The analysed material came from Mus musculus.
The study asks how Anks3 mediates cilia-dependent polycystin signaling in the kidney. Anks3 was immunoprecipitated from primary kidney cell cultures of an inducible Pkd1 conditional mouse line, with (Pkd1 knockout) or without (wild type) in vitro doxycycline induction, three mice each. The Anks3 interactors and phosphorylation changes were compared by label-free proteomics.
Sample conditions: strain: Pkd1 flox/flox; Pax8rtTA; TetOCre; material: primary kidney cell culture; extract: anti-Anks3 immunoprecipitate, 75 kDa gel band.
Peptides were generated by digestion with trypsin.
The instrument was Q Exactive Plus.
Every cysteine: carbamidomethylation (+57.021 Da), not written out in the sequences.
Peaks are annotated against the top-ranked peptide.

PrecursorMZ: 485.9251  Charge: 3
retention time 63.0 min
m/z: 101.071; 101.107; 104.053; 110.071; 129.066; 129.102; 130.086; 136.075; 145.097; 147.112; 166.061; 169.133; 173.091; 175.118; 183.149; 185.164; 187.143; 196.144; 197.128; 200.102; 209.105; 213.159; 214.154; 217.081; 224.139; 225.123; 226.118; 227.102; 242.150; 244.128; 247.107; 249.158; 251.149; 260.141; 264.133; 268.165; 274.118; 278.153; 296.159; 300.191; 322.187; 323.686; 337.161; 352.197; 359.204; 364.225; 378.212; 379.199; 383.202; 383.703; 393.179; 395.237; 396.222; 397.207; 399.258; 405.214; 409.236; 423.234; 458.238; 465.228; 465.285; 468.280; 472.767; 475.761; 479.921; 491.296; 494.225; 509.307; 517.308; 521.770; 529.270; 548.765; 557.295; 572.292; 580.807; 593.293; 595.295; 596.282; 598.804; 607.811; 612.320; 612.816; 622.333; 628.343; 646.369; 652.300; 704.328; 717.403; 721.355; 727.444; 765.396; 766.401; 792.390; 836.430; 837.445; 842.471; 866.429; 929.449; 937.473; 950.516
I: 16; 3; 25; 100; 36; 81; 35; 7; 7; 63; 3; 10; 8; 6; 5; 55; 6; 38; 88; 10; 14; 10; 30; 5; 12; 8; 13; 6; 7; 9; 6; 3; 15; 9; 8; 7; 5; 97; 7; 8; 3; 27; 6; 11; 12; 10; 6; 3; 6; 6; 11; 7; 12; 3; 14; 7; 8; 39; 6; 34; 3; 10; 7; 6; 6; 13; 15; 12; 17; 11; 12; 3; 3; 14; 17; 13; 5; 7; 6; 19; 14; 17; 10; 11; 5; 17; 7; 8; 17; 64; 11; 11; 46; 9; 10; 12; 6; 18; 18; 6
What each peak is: 147.11 = y1 +K, 278.15 = y2 +M, 393.18 = y3 +D, 494.23 = y4 +T, 593.29 = y5 +V, 721.36 = y6 +Q, 792.39 = y7 +A, 929.45 = y8 +H, 465.23 = y8++, 521.77 = y9++ +L, 572.29 = y10++ +T, 607.81 = y11++ +A, 242.15 = b2 +QI, 129.10 = y1-H2O, 130.09 = y1-NH3, 260.14 = y2-H2O, 704.33 = y6-NH3, 598.80 = y11-H2O++, 224.14 = b2-H2O, 225.12 = b2-NH3, 296.16 = b3-NH3, 396.22 = b4-H2O, 397.21 = b4-NH3, 509.31 = b5-H2O, 646.37 = b6-H2O, 323.69 = b6-H2O++, 717.40 = b7-H2O, 359.20 = b7-H2O++, 423.23 = b8-H2O++, 472.77 = b9-H2O++, 580.81 = b11-H2O++, 101.07 = a1, 214.15 = a2, 479.92 = parent-H2O+++, 145.10 = internal-AT-CO, 173.09 = internal-AT, 200.10 = internal-AQ, 209.11 = internal-HA, 217.08 = internal-TD, 251.15 = internal-LH, 322.19 = internal-LHA, 337.16 = internal-HAQ, 352.20 = internal-TLH, 399.26 = internal-IATL, 101.11 = imm(K), 104.05 = imm(M), 110.07 = imm(H)
Leading candidate: QIATLHAQVTDMK (very high)
Mods: none
Chemical formula: C62H106N18O20S
Calculated monoisotopic mass: 1454.7551 Da
Mass error: -1.2 ppm
Explained intensity: 58%
Bond coverage: 11 of 12
Protein match: Myosin-9 (Myh9, Q8VDD5)
Protein positions: 1358-1370
Organism: Mus musculus
Precursor neutral mass: 1454.753 Da